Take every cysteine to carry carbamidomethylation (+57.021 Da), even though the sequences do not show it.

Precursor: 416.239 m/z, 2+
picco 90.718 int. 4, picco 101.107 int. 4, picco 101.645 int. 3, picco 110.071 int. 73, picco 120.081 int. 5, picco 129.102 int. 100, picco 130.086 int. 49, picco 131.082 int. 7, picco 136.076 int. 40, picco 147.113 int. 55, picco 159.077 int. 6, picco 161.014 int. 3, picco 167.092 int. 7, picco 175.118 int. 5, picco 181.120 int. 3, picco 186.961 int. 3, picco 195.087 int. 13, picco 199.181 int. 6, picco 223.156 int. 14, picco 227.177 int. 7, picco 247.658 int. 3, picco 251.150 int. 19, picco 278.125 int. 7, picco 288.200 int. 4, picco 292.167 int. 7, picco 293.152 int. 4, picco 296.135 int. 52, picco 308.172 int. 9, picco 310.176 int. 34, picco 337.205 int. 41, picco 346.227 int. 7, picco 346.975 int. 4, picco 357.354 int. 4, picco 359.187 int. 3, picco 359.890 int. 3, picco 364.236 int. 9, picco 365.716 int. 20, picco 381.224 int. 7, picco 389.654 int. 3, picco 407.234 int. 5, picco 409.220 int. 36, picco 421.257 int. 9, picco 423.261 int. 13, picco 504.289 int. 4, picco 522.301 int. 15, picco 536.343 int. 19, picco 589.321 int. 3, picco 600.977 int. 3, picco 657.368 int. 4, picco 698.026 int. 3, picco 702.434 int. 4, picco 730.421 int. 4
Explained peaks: 129.102 [y1-H2O]; 110.071 [imm. H]; 147.113 [y1]; 296.135 [HGT internal]; 130.086 [y1-NH3]; 136.076 [imm. Y]; 409.220 [b4]; 310.176 [y2]; 251.150 [b2]; 522.301 [b5]; 223.156 [a2]; 195.087 [HG internal]; 423.261 [y3]; 308.172 [b3]; 131.082 [GT-CO internal]; 167.092 [HG-CO internal]; 381.224 [a4]; 278.125 [HGT-H2O internal]; 292.167 [y2-H2O]; 159.077 [GT internal]; 407.234 [prec-H2O²⁺]; 101.107 [imm. K]; 504.289 [b5-H2O]; 293.152 [y2-NH3]
Top hit: LHGTLYK (50%); else LHGTIYK (50%)
Neutral mass: 830.463 Da

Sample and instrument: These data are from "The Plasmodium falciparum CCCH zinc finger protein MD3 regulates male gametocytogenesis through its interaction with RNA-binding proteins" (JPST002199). enzyme=trypsin. Tandem mass spectra were obtained by HCD.